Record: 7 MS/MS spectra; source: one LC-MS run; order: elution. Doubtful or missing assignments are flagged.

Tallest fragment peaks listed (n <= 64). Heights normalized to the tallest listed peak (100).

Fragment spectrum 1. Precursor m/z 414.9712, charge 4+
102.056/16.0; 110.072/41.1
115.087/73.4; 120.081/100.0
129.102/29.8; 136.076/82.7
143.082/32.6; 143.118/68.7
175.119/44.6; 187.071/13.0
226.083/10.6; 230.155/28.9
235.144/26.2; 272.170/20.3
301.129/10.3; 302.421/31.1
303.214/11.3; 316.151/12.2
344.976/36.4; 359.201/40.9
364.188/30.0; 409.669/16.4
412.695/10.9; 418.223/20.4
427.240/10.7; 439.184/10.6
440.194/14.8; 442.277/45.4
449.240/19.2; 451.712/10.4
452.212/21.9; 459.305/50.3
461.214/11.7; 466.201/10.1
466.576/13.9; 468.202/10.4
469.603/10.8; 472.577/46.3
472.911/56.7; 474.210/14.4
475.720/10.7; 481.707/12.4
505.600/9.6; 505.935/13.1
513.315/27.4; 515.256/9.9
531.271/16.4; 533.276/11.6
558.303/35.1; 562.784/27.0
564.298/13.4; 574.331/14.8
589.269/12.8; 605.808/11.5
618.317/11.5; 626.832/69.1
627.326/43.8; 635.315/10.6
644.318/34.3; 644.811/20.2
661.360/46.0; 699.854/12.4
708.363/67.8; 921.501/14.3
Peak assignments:
110.072,imm(H)
115.087,a2
120.081,imm(F)
129.102,y1-H2O
136.076,imm(Y)
143.082,b2
230.155,y4++
301.129,YH internal
303.214,y2
316.151,ISD internal
418.223,y10+++
442.277,y4-NH3
459.305,y4
472.577,y11+++
472.911,y11+++ 13C
505.600,y12+++
505.935,y12+++ 13C
558.303,y9++
574.331,y5
618.317,y10-NH3++
626.832,y10++
661.360,y6
699.854,y11-NH3++
708.363,y11++
Top hit: AAVYHH(+57.02)FISDGVRK (confidence 0.70); or AAVYH(+57.02)HFISDGVRK (confidence 0.05)
Positional isomers that this scan does not fully resolve.

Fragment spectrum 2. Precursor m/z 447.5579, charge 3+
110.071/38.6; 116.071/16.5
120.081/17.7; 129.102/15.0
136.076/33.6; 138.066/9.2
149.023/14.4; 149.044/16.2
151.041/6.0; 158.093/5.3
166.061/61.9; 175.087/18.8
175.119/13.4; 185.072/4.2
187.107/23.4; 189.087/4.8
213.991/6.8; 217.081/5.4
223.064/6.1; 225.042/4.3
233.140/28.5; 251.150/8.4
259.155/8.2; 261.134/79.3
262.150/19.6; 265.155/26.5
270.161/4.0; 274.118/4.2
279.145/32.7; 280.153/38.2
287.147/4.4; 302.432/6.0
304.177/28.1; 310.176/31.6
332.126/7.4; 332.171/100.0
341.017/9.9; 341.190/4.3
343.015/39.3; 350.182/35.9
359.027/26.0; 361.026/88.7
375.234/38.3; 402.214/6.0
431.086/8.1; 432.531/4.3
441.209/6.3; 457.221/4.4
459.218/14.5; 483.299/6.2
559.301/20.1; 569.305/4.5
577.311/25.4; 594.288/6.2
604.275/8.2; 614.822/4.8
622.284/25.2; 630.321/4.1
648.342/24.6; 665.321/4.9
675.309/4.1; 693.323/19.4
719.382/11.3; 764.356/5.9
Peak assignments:
136.076,imm(Y)
158.093,y1-NH3
175.119,y1
262.150,y2
280.153,y4-H2O++
375.234,y3
441.209,b5-H2O
459.218,b5
559.301,y4-H2O
577.311,y4
594.288,a6
604.275,b6-H2O
622.284,b6
648.342,y5
665.321,a7
675.309,b7-H2O
693.323,b7
719.382,y6
764.356,b8
Top hit: KADGSYAAW(+15.99)LSR (confidence 0.90)

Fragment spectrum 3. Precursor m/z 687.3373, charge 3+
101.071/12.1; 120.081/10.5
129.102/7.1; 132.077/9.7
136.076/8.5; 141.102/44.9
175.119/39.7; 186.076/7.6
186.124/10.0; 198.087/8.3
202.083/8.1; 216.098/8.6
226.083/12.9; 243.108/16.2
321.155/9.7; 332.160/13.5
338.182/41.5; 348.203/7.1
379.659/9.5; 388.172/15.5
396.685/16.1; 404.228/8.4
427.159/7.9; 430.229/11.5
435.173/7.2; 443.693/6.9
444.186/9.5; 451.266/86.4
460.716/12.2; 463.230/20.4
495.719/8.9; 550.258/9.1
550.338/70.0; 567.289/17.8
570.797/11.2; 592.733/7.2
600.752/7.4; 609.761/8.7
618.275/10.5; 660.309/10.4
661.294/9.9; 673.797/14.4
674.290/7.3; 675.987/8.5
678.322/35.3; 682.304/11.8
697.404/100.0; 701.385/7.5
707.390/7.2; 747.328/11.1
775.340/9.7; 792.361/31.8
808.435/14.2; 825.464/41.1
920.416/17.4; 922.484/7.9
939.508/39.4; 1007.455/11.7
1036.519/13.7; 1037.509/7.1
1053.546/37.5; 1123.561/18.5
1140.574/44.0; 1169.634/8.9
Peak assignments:
101.071,imm(Q)
120.081,imm(F)
136.076,imm(Y)
175.119,y1
186.124,b1
198.087,SQ-H2O internal
202.083,NS internal
216.098,SQ internal
243.108,QN internal
321.155,y2-NH3
332.160,b2-NH3
338.182,y2
388.172,b6-NH3++
396.685,b6++
444.186,NSQN internal
451.266,y3
460.716,b7++
463.230,b3
495.719,b8-NH3++
550.258,b4
550.338,y4
570.797,y9++
609.761,b10-NH3++
618.275,b10++
660.309,b5-H2O
661.294,b5-NH3
673.797,b11-NH3++
678.322,b5
682.304,b11++
697.404,y5
747.328,b12-NH3++
775.340,b6-NH3
792.361,b6
808.435,y6-NH3
825.464,y6
920.416,b7
922.484,y7-NH3
939.508,y7
1007.455,b8
1036.519,y8-NH3
1053.546,y8
1123.561,y9-NH3
1140.574,y9
Top hit: (+57.02)-KYNSQNQSNNQFVLYR (confidence 0.70); or K(+57.02)YNSQNQSNNQFVLYR (confidence 0.20)
Positional isomers that this scan does not fully resolve.

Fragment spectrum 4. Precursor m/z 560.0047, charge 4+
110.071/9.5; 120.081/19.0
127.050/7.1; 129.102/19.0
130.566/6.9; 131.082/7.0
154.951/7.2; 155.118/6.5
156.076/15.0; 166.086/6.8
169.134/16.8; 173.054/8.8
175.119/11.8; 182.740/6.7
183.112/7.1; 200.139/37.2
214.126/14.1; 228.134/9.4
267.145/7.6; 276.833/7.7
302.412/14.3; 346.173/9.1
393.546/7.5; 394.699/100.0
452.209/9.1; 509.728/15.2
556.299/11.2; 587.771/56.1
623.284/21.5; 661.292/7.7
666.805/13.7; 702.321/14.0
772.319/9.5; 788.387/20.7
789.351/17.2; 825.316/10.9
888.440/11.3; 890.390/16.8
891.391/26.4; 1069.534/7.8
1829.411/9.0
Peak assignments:
110.071,imm(H)
120.081,imm(F)
173.054,b2
175.119,y1
228.134,AGV internal
346.173,y5++
394.699,y6++
452.209,y7++
509.728,y8++
587.771,y10++
623.284,y11++
666.805,y12++
702.321,y13++
788.387,y6
Top hit: GDGTFVDAAASAGVDDPH(+57.02)QHGR (confidence 0.20); or GDGTFVDAAASAGVDDPHQH(+57.02)GR (confidence 0.20)
Positional isomers that this scan does not fully resolve.

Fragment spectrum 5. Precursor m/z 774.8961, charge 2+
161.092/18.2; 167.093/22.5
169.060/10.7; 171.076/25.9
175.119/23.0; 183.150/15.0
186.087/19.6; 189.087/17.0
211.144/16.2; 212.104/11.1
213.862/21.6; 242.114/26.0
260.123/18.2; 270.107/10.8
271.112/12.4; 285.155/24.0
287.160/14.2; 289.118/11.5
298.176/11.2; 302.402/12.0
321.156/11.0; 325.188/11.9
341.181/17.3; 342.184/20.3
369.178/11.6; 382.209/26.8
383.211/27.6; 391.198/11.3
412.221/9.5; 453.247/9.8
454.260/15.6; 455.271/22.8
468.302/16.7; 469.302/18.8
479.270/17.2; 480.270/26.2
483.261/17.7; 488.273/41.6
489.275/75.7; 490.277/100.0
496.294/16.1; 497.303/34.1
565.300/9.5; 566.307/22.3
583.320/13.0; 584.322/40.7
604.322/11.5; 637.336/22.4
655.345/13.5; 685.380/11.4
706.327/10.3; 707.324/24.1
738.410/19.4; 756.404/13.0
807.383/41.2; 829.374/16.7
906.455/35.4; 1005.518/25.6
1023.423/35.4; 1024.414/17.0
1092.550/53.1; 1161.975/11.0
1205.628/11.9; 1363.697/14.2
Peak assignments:
169.060,b2-NH3
186.087,b2
706.327,y5
807.383,y6
906.455,y7
1005.518,y8
1092.550,y9
1205.628,y10
1363.697,y12
Top hit: GQGTLSVVTMYH(+57.02)AK (confidence 0.60); or GQGTLSVVTM(+57.02)YHAK (confidence 0.10)
Positional isomers that this scan does not fully resolve.

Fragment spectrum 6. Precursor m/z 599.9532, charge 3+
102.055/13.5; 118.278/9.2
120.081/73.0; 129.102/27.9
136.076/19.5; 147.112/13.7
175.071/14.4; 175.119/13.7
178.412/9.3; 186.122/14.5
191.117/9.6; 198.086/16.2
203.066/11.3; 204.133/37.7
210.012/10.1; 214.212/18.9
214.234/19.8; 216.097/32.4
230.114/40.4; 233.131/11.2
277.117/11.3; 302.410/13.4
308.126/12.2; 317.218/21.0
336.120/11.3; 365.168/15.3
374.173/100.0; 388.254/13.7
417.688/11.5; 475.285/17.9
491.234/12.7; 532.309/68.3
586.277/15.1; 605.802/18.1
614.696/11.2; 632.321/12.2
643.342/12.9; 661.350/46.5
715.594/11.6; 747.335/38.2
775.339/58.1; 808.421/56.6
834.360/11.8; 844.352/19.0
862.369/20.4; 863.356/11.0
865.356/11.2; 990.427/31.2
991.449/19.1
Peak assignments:
102.055,imm(E)
120.081,imm(F)
129.102,y1-H2O
136.076,imm(Y)
147.112,y1
175.071,a2
186.122,y2-H2O
198.086,SQ-H2O internal
203.066,b2
204.133,y2
216.097,SQ internal
277.117,FE internal
317.218,y3
388.254,y4
475.285,y5
532.309,y6
643.342,y7-H2O
661.350,y7
775.339,b7
808.421,y8
844.352,b8-H2O
862.369,b8
990.427,b9
Top hit: DSGRD(-18.01)YVSQFEGSALGK (confidence 0.65); or D(-18.01)SGRDYVSQFEGSALGK (confidence 0.10); or DS(-18.01)GRDYVSQFEGSALGK (confidence 0.05)
Positional isomers that this scan does not fully resolve.

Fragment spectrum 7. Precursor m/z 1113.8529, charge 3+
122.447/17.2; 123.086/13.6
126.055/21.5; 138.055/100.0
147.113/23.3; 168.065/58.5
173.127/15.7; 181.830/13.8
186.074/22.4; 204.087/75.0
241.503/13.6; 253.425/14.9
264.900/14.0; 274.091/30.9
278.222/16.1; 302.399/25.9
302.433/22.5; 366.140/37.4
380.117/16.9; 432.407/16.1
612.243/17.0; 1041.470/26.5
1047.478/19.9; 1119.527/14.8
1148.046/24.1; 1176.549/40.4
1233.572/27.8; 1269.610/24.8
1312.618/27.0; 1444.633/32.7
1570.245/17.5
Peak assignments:
147.113,y1
173.127,a2
1148.046,y19++
1176.549,y20++
1233.572,y21++
1312.618,b14
1444.633,y12
1570.245,y28++
Top hit: SLGPNSC(+57.02)SANGPGLYLIH(+57.02)GPNLYC(+57.02)YSDVEK (confidence 0.30)

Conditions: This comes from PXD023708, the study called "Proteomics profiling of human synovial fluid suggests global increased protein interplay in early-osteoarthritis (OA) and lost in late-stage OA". The sample comes from Homo sapiens. The study profiles the synovial fluid proteome of patients with late-stage knee osteoarthritis (arthroplasty), early knee osteoarthritis (arthroscopy for degenerative meniscal tear) and deceased controls without knee osteoarthritis. It examines differential expression and protein co-expression across the groups. Samples were measured mainly by data-independent acquisition, with some data-dependent runs. Conditions of this sample: material: synovial fluid; clinical group: knee osteoarthritis. The proteins had been digested by trypsin. The peptide ions were fragmented by HCD; the mass spectrometer was Q Exactive HF-X.